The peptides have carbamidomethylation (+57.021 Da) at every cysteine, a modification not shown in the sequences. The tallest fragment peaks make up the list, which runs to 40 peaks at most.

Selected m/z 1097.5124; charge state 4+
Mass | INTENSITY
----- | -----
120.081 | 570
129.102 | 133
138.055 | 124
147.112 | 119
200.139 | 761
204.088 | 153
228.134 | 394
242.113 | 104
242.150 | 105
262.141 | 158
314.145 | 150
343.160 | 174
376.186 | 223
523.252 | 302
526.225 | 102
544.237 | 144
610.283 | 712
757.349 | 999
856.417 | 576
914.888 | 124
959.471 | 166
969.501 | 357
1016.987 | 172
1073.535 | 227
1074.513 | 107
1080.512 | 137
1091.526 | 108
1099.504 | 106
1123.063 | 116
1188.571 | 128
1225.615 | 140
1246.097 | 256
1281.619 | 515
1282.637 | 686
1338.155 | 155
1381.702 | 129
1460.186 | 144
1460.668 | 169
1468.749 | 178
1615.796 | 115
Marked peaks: y1 = 147.112; y2 = 262.141; y3 = 376.186; y4 = 523.252; y5 = 610.283; y6 = 757.349; y7 = 856.417; y8 = 969.501; y10 = 1225.615; y11 = 1282.637; y12 = 1381.702; y13 = 1468.749; y14 = 1615.796; b2 = 228.134; b3 = 343.160; b5 = 544.237; b16++ = 914.888; b19++ = 1099.504; y1-H2O = 129.102; b5-H2O = 526.225; a2 = 200.139; int(IQ) = 242.150; int(NQA) = 314.145; F immonium = 120.081
Putative peptide: NIDSNPYDTDKM(+15.99)AAEFIQQFNNQAFSVGQQLVFSFNDK
Estimated confidence: 90%
Not ruled out: none close
PTMs: oxidation on M12
Formula: C194H284N50O65S
Monoisotopic mass: 4386.0175 Da
Intensity explained: 73%
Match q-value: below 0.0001
Protein: Vesicle-fusing ATPase (Nsf, P46460)
Neutral mass: 4386.020 Da
Order not shown by the fragments: N1-I2, S4-N5, P6-F16, I17-Q19, F20-A24

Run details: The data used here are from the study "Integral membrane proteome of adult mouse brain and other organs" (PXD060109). Sample from Mus musculus. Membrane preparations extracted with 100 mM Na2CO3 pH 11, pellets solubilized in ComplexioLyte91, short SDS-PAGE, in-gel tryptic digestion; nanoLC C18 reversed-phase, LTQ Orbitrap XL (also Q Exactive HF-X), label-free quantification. Recorded for this sample: genotype: wild type; material: forebrain; extract: integral membrane fraction (carbonate-extracted); time: adult. Proteolysis was carried out with trypsin.